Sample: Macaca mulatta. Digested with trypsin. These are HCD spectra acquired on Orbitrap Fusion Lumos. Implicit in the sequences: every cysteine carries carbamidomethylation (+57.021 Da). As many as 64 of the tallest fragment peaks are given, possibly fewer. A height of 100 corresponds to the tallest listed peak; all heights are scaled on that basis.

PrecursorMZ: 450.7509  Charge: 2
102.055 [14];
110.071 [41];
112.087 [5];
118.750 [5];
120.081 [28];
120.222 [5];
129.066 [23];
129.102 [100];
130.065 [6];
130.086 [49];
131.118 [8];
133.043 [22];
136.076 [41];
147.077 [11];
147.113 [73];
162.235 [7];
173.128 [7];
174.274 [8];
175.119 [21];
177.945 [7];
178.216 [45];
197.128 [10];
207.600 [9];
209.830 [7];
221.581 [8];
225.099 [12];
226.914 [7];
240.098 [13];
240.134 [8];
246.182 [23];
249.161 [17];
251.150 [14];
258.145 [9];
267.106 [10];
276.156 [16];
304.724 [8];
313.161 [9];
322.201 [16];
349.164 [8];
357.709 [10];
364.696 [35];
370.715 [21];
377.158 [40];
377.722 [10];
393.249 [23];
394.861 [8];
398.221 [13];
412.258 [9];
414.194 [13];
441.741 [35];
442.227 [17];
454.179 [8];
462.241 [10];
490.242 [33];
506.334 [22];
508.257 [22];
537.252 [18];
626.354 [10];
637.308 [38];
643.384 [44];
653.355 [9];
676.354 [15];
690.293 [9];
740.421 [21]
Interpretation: EQHLFVK 0.98
Error: +0.8 ppm
Explained intensity: 49%
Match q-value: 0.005
Residues the ladder does not order: E1-Q2
Peak assignments: y1 (147.113); y2 (246.182); y3 (393.249); y4 (506.334); y5^2+ (322.201); b4 (508.257); y1-18 (129.102); y1-17 (130.086); b2-18 (240.098); b3-18 (377.158); b4-18 (490.242); b5-18 (637.308); a1 (102.055); prec-18^2+ (441.741); internal HL (251.150); internal HLF (398.221); imm H (110.071); imm F (120.081)